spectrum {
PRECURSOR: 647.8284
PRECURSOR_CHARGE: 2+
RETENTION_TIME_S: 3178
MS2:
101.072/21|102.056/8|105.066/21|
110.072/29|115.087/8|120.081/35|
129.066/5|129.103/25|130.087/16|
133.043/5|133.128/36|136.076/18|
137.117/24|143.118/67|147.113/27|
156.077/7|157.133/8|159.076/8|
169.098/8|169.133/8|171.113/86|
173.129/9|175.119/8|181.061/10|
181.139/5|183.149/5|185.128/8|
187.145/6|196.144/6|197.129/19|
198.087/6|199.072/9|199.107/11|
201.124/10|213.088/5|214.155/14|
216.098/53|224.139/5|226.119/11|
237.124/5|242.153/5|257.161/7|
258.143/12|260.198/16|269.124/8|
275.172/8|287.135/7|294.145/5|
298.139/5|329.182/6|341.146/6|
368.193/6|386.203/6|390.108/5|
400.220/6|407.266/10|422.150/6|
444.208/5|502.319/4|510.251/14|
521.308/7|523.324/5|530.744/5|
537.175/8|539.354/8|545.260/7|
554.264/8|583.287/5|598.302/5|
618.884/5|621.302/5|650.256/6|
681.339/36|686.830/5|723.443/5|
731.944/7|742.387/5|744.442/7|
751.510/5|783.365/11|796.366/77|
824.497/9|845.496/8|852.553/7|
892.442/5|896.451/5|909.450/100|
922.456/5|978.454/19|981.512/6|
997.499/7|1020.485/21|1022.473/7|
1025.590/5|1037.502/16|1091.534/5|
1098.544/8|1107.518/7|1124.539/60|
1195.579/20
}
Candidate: VASQLDC[+57.0215]NFLK (99%)
Chemical formula: C56H91N15O18S; Precursor mass error: +2.7 ppm; Bonds covered: 10 of 10; Protein match: 26S proteasome regulatory subunit 10B (PSMC6, P62333); Measured neutral mass: 1293.642 Da; Residues the ladder does not order: none
Labelled peaks:
909.450 → y_7+
171.113 → b_2+
796.366 → y_6+
143.118 → a_2+
1124.539 → y_9+
216.098 → int(SQ)
681.339 → y_5+
120.081 → imm(F)
147.113 → y_1+
129.103 → y_1-H2O+
101.072 → imm(Q)
1020.485 → y_8-NH3+
1195.579 → y_10+
1037.502 → y_8+
130.087 → y_1-NH3+
260.198 → y_2+
510.251 → y_8-H2O++
258.143 → b_3+
407.266 → y_3+
159.076 → int(AS)
554.264 → y_9-NH3++
537.175 → int(DC[+57.0215]NF)
269.124 → int(ASQ-H2O)
1107.518 → y_9-NH3+
287.135 → int(ASQ)
521.308 → y_4+
386.203 → b_4+
400.220 → int(ASQL)
329.182 → int(SQL)
422.150 → int(C[+57.0215]NF)
368.193 → b_4-H2O+
198.087 → int(SQ-H2O)
390.108 → int(DC[+57.0215]N)
133.043 → imm(C(cam))
444.208 → int(SQLD)

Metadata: Sample from Homo sapiens. Experimental condition: extract: whole proteome; method: triplex SILAC (light/medium/heavy), basic reversed-phase fractionation, Q Exactive; silac mix: light DMSO, medium lenalidomide 1 uM, heavy lenalidomide 10 uM; fraction: 06. Fragmentation by HCD.